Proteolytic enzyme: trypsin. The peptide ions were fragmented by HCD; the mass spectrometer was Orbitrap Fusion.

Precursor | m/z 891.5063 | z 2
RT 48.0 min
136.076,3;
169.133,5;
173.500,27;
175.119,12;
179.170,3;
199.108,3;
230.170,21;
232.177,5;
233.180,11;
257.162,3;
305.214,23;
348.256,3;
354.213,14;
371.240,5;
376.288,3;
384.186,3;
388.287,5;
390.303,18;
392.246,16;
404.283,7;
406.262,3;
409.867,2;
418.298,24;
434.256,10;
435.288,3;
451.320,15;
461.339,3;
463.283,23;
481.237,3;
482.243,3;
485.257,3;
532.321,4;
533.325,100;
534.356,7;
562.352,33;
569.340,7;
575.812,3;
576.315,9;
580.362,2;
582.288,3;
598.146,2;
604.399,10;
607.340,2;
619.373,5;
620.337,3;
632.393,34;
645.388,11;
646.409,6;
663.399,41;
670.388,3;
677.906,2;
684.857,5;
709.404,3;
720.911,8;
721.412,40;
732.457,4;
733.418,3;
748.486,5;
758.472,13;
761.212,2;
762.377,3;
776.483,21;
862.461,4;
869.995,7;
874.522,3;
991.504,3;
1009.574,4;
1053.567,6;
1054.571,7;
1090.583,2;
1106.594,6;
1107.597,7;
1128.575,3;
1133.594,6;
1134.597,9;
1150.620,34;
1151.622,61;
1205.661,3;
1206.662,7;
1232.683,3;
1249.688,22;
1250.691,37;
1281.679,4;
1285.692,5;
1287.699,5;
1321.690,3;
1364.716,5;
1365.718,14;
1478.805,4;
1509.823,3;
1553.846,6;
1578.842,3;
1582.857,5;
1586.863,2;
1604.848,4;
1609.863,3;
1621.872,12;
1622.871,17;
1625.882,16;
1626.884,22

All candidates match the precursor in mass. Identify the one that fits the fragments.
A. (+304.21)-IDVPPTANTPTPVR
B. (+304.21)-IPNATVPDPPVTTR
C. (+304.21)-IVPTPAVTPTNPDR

Pick A, (+304.21)-IDVPPTANTPTPVR. Ion matches (b and y): 12 for A, 4 for B and 3 for C.

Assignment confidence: very strong
What each peak is: 175.119 is y(1); 257.162 is y(2)-17; 305.214 is tag ion; 354.213 is y(3)-17; 371.240 is y(3); 384.186 is PTAN internal; 390.303 is a(1); 418.298 is b(1); 481.237 is PPTAN internal; 533.325 is b(2); 569.340 is y(5); 575.812 is y(11)^2+; 582.288 is PPTANT internal; 604.399 is a(3); 632.393 is b(3); 670.388 is y(6); 1053.567 is y(10); 1054.571 is y(10) iso1; 1133.594 is y(11)-17; 1150.620 is y(11); 1249.688 is y(12); 1364.716 is y(13)